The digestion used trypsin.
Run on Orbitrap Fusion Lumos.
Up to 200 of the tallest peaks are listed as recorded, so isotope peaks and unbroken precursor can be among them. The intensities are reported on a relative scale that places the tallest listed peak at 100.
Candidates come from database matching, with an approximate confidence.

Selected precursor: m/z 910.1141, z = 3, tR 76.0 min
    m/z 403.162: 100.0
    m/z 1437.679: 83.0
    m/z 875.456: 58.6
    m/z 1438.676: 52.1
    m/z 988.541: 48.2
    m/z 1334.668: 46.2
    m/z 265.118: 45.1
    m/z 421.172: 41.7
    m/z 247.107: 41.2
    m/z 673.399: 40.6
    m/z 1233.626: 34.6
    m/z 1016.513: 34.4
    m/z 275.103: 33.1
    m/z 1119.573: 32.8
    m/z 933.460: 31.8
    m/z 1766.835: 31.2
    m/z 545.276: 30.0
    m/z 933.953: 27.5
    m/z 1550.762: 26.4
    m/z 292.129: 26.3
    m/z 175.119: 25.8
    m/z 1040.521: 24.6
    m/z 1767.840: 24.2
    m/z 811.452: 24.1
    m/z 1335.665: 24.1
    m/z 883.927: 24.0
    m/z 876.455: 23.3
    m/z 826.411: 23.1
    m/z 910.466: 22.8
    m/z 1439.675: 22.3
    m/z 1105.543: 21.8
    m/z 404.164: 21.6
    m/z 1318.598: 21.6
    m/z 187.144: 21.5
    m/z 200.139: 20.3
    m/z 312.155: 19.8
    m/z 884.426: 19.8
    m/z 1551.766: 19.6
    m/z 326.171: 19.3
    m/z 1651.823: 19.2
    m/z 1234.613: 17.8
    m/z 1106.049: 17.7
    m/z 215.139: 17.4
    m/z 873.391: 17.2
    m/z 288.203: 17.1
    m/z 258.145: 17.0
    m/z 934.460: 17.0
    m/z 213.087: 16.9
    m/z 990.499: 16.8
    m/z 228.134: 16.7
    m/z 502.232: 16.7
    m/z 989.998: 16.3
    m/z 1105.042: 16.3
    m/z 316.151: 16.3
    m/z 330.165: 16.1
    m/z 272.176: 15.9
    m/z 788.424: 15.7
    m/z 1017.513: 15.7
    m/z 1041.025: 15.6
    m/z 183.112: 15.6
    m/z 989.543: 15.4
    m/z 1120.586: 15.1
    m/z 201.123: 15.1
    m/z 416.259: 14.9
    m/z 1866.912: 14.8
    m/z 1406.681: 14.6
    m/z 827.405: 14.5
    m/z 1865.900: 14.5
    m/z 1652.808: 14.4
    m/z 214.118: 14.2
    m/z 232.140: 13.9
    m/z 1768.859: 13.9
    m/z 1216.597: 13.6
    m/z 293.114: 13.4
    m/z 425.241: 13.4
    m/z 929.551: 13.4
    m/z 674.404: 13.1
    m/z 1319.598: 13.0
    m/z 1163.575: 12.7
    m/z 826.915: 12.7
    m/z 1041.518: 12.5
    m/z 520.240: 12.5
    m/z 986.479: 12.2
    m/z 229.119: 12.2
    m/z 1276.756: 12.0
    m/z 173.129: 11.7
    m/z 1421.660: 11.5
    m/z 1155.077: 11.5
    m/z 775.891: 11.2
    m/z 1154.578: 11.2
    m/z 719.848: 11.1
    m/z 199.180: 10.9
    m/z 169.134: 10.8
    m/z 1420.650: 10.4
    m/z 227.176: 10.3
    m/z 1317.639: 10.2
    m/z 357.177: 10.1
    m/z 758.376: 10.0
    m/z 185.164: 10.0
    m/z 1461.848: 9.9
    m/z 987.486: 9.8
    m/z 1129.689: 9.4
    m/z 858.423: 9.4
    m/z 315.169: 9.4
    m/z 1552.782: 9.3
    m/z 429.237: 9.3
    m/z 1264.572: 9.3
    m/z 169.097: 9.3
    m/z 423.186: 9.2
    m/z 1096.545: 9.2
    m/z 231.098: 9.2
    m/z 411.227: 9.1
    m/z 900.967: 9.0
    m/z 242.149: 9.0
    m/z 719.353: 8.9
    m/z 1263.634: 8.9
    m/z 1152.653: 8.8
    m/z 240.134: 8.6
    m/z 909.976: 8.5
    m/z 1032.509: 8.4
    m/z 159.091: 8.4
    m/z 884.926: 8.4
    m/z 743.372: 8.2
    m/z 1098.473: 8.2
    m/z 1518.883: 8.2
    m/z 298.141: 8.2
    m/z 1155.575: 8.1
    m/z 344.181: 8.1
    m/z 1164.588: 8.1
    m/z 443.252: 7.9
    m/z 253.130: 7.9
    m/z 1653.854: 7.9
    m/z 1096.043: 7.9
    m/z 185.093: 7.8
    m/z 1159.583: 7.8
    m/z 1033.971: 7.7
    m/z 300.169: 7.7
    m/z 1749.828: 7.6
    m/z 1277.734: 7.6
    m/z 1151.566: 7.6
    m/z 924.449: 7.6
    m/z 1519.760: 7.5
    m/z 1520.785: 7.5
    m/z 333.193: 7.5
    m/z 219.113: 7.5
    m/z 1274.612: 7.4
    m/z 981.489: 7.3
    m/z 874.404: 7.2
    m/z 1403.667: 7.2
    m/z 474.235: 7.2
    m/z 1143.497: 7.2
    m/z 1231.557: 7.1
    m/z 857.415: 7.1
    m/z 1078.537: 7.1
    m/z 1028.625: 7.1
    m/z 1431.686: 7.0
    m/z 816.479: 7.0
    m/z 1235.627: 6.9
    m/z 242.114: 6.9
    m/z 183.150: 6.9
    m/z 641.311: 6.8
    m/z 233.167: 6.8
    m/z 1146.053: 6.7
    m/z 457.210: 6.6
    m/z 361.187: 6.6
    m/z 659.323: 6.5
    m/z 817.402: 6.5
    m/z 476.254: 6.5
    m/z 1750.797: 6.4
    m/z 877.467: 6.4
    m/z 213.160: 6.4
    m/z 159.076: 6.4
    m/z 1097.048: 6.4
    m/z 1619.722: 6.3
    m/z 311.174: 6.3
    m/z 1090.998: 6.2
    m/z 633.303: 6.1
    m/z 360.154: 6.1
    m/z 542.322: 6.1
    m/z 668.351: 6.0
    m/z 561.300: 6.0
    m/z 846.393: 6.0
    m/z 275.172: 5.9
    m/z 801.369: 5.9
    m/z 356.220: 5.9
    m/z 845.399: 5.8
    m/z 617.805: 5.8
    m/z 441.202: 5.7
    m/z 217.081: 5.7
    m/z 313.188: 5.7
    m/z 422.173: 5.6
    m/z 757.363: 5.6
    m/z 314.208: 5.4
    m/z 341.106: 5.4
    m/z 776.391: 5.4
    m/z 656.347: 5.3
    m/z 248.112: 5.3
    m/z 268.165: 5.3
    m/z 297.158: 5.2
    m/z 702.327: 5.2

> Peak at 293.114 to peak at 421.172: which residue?
The gap amounts to 128.058; the matching residue is glutamine (Q) at residue mass 128.059.

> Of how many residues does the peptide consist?
23 residues in total.

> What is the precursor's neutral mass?
Computed: 2727.320 Da. Method: (m/z − 1.00728) × 3.

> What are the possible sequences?
EYQVETIVDTLCTNMLSDKEQLR
Reliability: 99%

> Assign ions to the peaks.
b3-H2O at 403.162, y12 at 1437.679, y7 at 875.456, y12 isotope at 1438.676, y8 at 988.541, y11 at 1334.668, a2 at 265.118, b3 at 421.172, y5 at 673.399, y10 at 1233.626, b2-H2O at 275.103, y9 at 1119.573, y16²⁺ at 933.460, y15 at 1766.835, y13 at 1550.762, int(YQ) at 292.129, y1 at 175.119, y18²⁺ at 1040.521, y15 isotope at 1767.840, y11 isotope at 1335.665, y15²⁺ at 883.927, y7 isotope at 876.455, y14²⁺ at 826.411, y12 2nd isotope at 1439.675, y19²⁺ isotope at 1105.543, b3-H2O isotope at 404.164, int(TI-CO) at 187.144, int(QV-CO) at 200.139, int(VET-H2O) at 312.155, y15²⁺ isotope at 884.426, y13 isotope at 1551.766, int(ETI-H2O) at 326.171, y14 at 1651.823, y19²⁺ 2nd isotope at 1106.049, int(TI) at 215.139, y2 at 288.203, int(KE) at 258.145, int(ET-H2O) at 213.087, y17²⁺ isotope at 990.499, int(QV) at 228.134, b4-H2O at 502.232, y17²⁺ at 989.998, y19²⁺ at 1105.042, int(VDT) at 316.151, int(VET) at 330.165, y6 at 788.424, y18²⁺ isotope at 1041.025, int(LS-H2O) at 183.112, y8 isotope at 989.543, y9 isotope at 1120.586, int(LS) at 201.123, y3 at 416.259, y16 isotope at 1866.912, y16 at 1865.900, y10-NH3 at 1216.597, b2 at 293.114, y5 isotope at 674.404, y14²⁺ isotope at 826.915, y18²⁺ 2nd isotope at 1041.518, b4 at 520.240, int(VE) at 229.119, int(LS-CO) at 173.129, y12-NH3 isotope at 1421.660, y20²⁺ isotope at 1155.077, y13²⁺ at 775.891, y20²⁺ at 1154.578, y12²⁺ isotope at 719.848, y12-NH3 at 1420.650, y11-NH3 at 1317.639, int(QVE) at 357.177, int(IV-CO) at 185.164, y7-NH3 at 858.423, y13 2nd isotope at 1552.782, int(TIVD) at 429.237, y19-H2O²⁺ isotope at 1096.545, int(ET) at 231.098, int(QL) at 242.149, y12²⁺ at 719.353, int(KE-H2O) at 240.134, y15²⁺ 2nd isotope at 884.926, int(VDT-H2O) at 298.141, y20²⁺ 2nd isotope at 1155.575, int(ETI) at 344.181, int(VETI) at 443.252, y19-H2O²⁺ at 1096.043, y15-NH3 at 1749.828, y16-H2O²⁺ at 924.449, b11-NH3 at 1274.612, y17-NH3²⁺ at 981.489, y20-NH3²⁺ at 1146.053, y11-NH3²⁺ at 659.323, y14-H2O²⁺ at 817.402, int(IV) at 213.160, y19-H2O²⁺ 2nd isotope at 1097.048, b7-NH3 at 846.393, b7-H2O at 845.399, int(DT) at 217.081, b3 isotope at 422.173, int(TIV) at 314.208, y13²⁺ isotope at 776.391

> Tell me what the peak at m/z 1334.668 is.
Identity of m/z 1334.668: y11 - the last 11 residues (TNMLSDKEQLR), charge 1+.

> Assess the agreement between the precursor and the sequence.
The calculated m/z comes out at 910.1105, for an error of +4.0 ppm.

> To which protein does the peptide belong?
Cullin-associated NEDD8-dissociated protein 1 isoform X1 (CAND1, A0A6J2CVS6), residues 81 to 103.